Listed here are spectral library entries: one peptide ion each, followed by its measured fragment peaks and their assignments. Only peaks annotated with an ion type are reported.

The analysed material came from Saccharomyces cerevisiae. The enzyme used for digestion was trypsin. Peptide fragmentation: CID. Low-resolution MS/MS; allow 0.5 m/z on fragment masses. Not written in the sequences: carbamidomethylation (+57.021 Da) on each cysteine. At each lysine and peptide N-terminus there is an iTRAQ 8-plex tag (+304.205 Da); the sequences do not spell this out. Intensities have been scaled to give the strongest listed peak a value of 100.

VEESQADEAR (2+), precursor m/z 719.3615
Mz 246.0 Int 55 y2
Mz 375.1 Int 72 y3
Mz 404.3 Int 29 b1
Mz 505.2 Int 23 a2
Mz 533.0 Int 45 b2
Mz 662.1 Int 37 b3
Mz 776.2 Int 53 y7
Mz 877.1 Int 29 b5
Mz 905.2 Int 23 y8
Mz 1034.4 Int 32 y9
Mz 1063.5 Int 100 b7
Mz 1192.7 Int 99 b8
Mz 1263.4 Int 32 b9
Mz 1264.3 Int 17 b9 isotope
Confidence in the match: high, 99%

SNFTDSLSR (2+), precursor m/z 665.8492
Mz 245.0 Int 5 y2-NH3
Mz 262.0 Int 3 y2
Mz 392.2 Int 3 b1
Mz 462.1 Int 96 y4
Mz 463.2 Int 6 y4 isotope
Mz 506.1 Int 4 b2
Mz 577.2 Int 2 y5
Mz 625.2 Int 5 a3
Mz 653.3 Int 5 b3
Mz 656.7 Int 20 precursor-H2O 2+
Mz 825.5 Int 4 y7
Mz 869.4 Int 100 b5
Mz 921.4 Int 2 y8-H2O
Mz 956.4 Int 10 b6
Mz 1051.4 Int 7 b7-H2O
Mz 1069.7 Int 8 b7
Mz 1156.7 Int 12 b8
Mz 1157.7 Int 3 b8 isotope
Confidence in the match: high, 99%

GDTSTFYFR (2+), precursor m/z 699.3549
Mz 322.1 Int 26 y2
Mz 468.2 Int 18 y3-NH3
Mz 477.2 Int 96 b2
Mz 578.2 Int 4 b3
Mz 632.3 Int 11 y4
Mz 690.2 Int 11 precursor-H2O 2+
Mz 748.4 Int 18 b5-H2O
Mz 921.4 Int 100 y7
Mz 922.3 Int 4 y7 isotope
Mz 1076.4 Int 42 b7
Mz 1223.6 Int 18 b8
Confidence in the match: high, 99%

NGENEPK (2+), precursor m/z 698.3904
Mz 419.1 Int 12 b1
Mz 451.3 Int 14 y1
Mz 548.2 Int 100 y2
Mz 549.3 Int 16 y2 isotope
Mz 605.1 Int 14 b3
Mz 659.2 Int 4 y3-H2O
Mz 689.4 Int 35 precursor-H2O 2+
Mz 719.2 Int 8 b4
Mz 791.2 Int 12 y4
Mz 831.2 Int 6 b5-NH3
Mz 848.3 Int 61 b5
Mz 977.4 Int 11 y6
Confidence in the match: fairly high, 95%

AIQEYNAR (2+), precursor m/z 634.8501
Mz 348.2 Int 7 a1
Mz 376.1 Int 34 b1
Mz 461.1 Int 7 a2
Mz 489.3 Int 40 b2
Mz 523.3 Int 94 y4
Mz 524.3 Int 4 y4 isotope
Mz 617.4 Int 24 b3
Mz 625.8 Int 28 precursor-H2O 2+
Mz 746.4 Int 100 b4
Mz 780.3 Int 32 y6
Mz 893.3 Int 46 y7
Mz 894.3 Int 11 y7 isotope
Mz 909.4 Int 20 b5
Mz 1023.4 Int 26 b6
Mz 1094.5 Int 19 b7
Mz 1095.5 Int 5 b7 isotope
Confidence in the match: high, 99%